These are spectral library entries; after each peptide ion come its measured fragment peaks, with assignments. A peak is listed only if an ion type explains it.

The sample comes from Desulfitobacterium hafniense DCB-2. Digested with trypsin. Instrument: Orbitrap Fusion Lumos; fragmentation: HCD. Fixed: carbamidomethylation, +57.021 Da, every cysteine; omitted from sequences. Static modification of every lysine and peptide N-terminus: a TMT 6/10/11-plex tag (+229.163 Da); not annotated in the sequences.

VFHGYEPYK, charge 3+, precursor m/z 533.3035
102.056 2 imm(E)
110.073 45 imm(H)
120.082 2 imm(F)
136.077 42 imm(Y)
193.100 22 int GY-CO
195.090 3 int HG
209.095 4 int EP-H2O
221.095 5 int GY
227.106 1 int EP
230.173 29 whole tag
233.132 10 int PY-CO
257.143 1 int FH-CO
261.127 2 int PY
265.122 2 int YE-CO
270.177 2 y2++
285.139 3 int FH
293.117 2 int YE
301.248 11 a1+
307.191 98 b3++
318.704 15 y3++
329.244 32 b1+
335.702 100 b4++
342.161 2 int FHG
376.282 59 y1+
417.236 8 b5++
448.319 9 a2+
476.314 88 b2+
481.758 6 b6++
487.201 1 int HGYE
539.347 49 y2+
585.380 9 a3+
613.375 14 b3+
618.391 1 y3-H2O+
636.401 76 y3+
642.403 2 a4+
670.398 24 b4+
747.435 10 y4-H2O+
765.446 6 y4+
805.468 5 a5+
833.463 4 b5+
928.512 2 y5+
934.512 2 a6+
962.507 3 b6+
985.533 2 y6+
Reliability: 99%